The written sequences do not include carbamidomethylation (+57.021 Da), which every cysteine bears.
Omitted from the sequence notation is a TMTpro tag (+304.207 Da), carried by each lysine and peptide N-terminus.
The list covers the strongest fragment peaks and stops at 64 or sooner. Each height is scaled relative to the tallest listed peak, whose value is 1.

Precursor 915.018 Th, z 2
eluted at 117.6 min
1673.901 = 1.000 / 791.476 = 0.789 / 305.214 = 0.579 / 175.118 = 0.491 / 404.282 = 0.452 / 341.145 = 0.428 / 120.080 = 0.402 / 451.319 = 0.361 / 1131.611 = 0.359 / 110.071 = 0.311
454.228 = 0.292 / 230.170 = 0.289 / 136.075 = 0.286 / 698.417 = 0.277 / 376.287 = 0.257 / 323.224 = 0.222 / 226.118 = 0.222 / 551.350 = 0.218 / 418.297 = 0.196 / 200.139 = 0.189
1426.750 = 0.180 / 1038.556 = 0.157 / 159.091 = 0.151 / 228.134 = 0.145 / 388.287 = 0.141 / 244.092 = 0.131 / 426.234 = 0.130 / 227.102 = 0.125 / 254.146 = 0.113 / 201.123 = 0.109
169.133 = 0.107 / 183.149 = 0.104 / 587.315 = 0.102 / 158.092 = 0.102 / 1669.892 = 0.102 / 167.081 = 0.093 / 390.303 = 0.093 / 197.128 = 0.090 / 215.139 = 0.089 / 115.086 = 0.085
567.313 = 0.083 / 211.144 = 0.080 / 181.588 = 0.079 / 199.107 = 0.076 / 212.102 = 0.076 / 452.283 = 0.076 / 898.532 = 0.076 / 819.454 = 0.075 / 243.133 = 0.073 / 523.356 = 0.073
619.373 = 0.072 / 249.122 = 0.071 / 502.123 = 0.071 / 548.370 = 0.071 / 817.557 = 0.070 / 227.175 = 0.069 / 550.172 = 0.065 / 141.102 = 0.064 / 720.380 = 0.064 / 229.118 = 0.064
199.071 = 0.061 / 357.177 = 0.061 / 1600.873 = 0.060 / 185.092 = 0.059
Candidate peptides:
* VFFPQDLLVQYR (prob. 0.90)
Modifications: only the fixed ones
Molecular formula: C82[13C]7H134N18[15N]2O21
Intensity explained: 46%
Bond coverage: 5 of 11
Source protein: Transcription elongation factor, mitochondrial (Tefm, Q5SSK3)
Residues: 317-328
Precursor neutral mass: 1828.021 Da
Fragment ions:
1673.901 = 1.000 = ? / 791.476 = 0.789 = y6 / 305.214 = 0.579 = intact tag / 175.118 = 0.491 = y1 / 404.282 = 0.452 = b1 / 341.145 = 0.428 = internal PQD / 120.080 = 0.402 = imm. F / 451.319 = 0.361 = ? / 1131.611 = 0.359 = y9 / 110.071 = 0.311 = ?
454.228 = 0.292 = internal PQDL / 230.170 = 0.289 = ? / 136.075 = 0.286 = imm. Y / 698.417 = 0.277 = b3 / 376.287 = 0.257 = a1 / 323.224 = 0.222 = ? / 226.118 = 0.222 = ? / 551.350 = 0.218 = b2 / 418.297 = 0.196 = ? / 200.139 = 0.189 = ?
1426.750 = 0.180 = ? / 1038.556 = 0.157 = b6 / 159.091 = 0.151 = ? / 228.134 = 0.145 = ? / 388.287 = 0.141 = ? / 244.092 = 0.131 = ? / 426.234 = 0.130 = ? / 227.102 = 0.125 = ? / 254.146 = 0.113 = ? / 201.123 = 0.109 = ?
169.133 = 0.107 = ? / 183.149 = 0.104 = ? / 587.315 = 0.102 = ? / 158.092 = 0.102 = y1-NH3 / 1669.892 = 0.102 = ? / 167.081 = 0.093 = ? / 390.303 = 0.093 = ? / 197.128 = 0.090 = ? / 215.139 = 0.089 = ? / 115.086 = 0.085 = ?
567.313 = 0.083 = internal PQDLL / 211.144 = 0.080 = ? / 181.588 = 0.079 = ? / 199.107 = 0.076 = ? / 212.102 = 0.076 = ? / 452.283 = 0.076 = ? / 898.532 = 0.076 = ? / 819.454 = 0.075 = ? / 243.133 = 0.073 = ? / 523.356 = 0.073 = a2
619.373 = 0.072 = ? / 249.122 = 0.071 = ? / 502.123 = 0.071 = ? / 548.370 = 0.071 = ? / 817.557 = 0.070 = ? / 227.175 = 0.069 = ? / 550.172 = 0.065 = ? / 141.102 = 0.064 = ? / 720.380 = 0.064 = ? / 229.118 = 0.064 = ?
199.071 = 0.061 = ? / 357.177 = 0.061 = internal QDL / 1600.873 = 0.060 = ? / 185.092 = 0.059 = ?

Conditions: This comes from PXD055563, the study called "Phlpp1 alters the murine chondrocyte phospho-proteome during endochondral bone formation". The sample was sourced from Mus musculus. Conditions of this sample: material: chondrocytes; extract: total protein (unenriched); fraction: 09. Digestion protease: trypsin. What were the spectra measured on? Orbitrap Fusion Lumos.